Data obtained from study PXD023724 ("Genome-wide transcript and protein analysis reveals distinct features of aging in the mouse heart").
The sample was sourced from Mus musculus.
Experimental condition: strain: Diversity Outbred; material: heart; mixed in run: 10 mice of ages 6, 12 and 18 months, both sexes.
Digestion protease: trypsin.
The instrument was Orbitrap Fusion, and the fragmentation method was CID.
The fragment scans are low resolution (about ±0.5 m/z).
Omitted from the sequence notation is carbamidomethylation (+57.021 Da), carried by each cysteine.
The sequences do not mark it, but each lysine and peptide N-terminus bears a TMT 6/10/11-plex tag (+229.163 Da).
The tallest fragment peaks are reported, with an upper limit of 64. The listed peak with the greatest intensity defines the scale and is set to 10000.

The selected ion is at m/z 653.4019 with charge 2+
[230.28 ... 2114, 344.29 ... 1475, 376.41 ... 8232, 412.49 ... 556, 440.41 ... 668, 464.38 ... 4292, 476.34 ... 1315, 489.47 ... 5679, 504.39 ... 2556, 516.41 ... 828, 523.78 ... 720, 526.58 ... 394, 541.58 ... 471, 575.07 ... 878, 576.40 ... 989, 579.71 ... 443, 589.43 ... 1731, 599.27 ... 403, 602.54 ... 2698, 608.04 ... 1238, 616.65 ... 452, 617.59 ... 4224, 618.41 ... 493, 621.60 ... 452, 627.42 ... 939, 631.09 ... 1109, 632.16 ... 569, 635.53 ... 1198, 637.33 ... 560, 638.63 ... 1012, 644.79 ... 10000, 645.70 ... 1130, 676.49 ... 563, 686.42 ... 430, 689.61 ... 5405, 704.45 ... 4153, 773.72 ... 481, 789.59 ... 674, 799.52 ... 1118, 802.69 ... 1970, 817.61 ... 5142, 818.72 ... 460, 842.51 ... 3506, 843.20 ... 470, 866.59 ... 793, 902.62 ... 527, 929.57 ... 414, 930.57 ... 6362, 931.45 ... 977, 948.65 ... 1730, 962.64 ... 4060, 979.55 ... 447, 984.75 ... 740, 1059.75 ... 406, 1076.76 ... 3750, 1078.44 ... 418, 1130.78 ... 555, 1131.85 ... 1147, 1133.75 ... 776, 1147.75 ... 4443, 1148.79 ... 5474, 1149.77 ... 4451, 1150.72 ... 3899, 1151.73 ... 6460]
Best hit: NCLSLIK
Confidence in the match: 99%
PTMs: only the fixed ones
Molecular formula: C52[13C]8H106N12[15N]2O15S
Monoisotopic mass: 1304.7892 Da
Precursor mass error: +0.0 ppm
Protein: Glutamyl-tRNA(Gln) amidotransferase subunit A, mitochondrial (Qrsl1, Q9CZN8)
Position in protein: 26-32
Taxon: Mus musculus
Neutral mass: 1304.789 Da
What each peak is:
[230.28 ... 2114 [?], 344.29 ... 1475 [b(1)], 376.41 ... 8232 [y(1)], 412.49 ... 556 [?], 440.41 ... 668 [?], 464.38 ... 4292 [?], 476.34 ... 1315 [a(2)], 489.47 ... 5679 [y(2)], 504.39 ... 2556 [b(2)], 516.41 ... 828 [?], 523.78 ... 720 [?], 526.58 ... 394 [?], 541.58 ... 471 [?], 575.07 ... 878 [?], 576.40 ... 989 [?], 579.71 ... 443 [?], 589.43 ... 1731 [a(3)], 599.27 ... 403 [?], 602.54 ... 2698 [y(3)], 608.04 ... 1238 [?], 616.65 ... 452 [?], 617.59 ... 4224 [b(3)], 618.41 ... 493 [b(3)+i], 621.60 ... 452 [?], 627.42 ... 939 [?], 631.09 ... 1109 [?], 632.16 ... 569 [?], 635.53 ... 1198 [?], 637.33 ... 560 [?], 638.63 ... 1012 [?], 644.79 ... 10000 [p-H2O^2], 645.70 ... 1130 [?], 676.49 ... 563 [a(4)], 686.42 ... 430 [b(4)-H2O], 689.61 ... 5405 [y(4)], 704.45 ... 4153 [b(4)], 773.72 ... 481 [?], 789.59 ... 674 [a(5)], 799.52 ... 1118 [b(5)-H2O], 802.69 ... 1970 [y(5)], 817.61 ... 5142 [b(5)], 818.72 ... 460 [b(5)+i], 842.51 ... 3506 [?], 843.20 ... 470 [?], 866.59 ... 793 [?], 902.62 ... 527 [a(6)], 929.57 ... 414 [?], 930.57 ... 6362 [b(6)], 931.45 ... 977 [b(6)+i], 948.65 ... 1730 [?], 962.64 ... 4060 [y(6)], 979.55 ... 447 [?], 984.75 ... 740 [?], 1059.75 ... 406 [?], 1076.76 ... 3750 [?], 1078.44 ... 418 [?], 1130.78 ... 555 [?], 1131.85 ... 1147 [?], 1133.75 ... 776 [?], 1147.75 ... 4443 [?], 1148.79 ... 5474 [?], 1149.77 ... 4451 [?], 1150.72 ... 3899 [?], 1151.73 ... 6460 [?]]